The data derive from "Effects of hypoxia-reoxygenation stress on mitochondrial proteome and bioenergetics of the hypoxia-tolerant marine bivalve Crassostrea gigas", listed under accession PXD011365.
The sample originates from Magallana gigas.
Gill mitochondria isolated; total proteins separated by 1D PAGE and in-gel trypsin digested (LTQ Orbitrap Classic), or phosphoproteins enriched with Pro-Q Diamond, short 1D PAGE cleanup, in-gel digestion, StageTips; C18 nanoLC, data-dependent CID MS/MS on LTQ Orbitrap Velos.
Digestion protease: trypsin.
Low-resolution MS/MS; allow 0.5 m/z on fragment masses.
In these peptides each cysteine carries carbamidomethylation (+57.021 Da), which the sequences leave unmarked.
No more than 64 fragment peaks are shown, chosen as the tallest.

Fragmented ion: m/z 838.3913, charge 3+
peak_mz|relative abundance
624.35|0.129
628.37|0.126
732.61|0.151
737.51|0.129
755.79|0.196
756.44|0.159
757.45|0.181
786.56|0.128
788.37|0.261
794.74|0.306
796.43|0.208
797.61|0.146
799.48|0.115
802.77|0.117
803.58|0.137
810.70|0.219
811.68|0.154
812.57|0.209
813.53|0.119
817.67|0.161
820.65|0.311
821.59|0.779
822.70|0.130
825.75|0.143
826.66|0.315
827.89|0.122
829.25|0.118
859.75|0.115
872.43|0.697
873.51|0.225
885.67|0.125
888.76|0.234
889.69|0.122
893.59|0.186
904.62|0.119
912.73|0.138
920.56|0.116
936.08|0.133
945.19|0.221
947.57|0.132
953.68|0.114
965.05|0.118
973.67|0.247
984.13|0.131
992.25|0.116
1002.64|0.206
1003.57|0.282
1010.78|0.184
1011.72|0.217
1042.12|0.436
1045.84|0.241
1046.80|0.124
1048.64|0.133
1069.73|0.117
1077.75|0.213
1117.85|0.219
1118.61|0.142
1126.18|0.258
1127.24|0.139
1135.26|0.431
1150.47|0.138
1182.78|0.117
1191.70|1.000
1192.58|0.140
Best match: DIEQFYNTQIEEMPMNVADLI
Conf.: 60%
Precursor neutral mass: 2512.152 Da
Assignments: y8 at 872.43 | y9 at 1003.57 | b6 at 796.43 | b13 2+ at 821.59 | b17 2+ at 1042.12 | b18 2+ at 1077.75 | b19 2+ at 1135.26 | b20 2+ at 1191.70 | y8 isotope at 873.51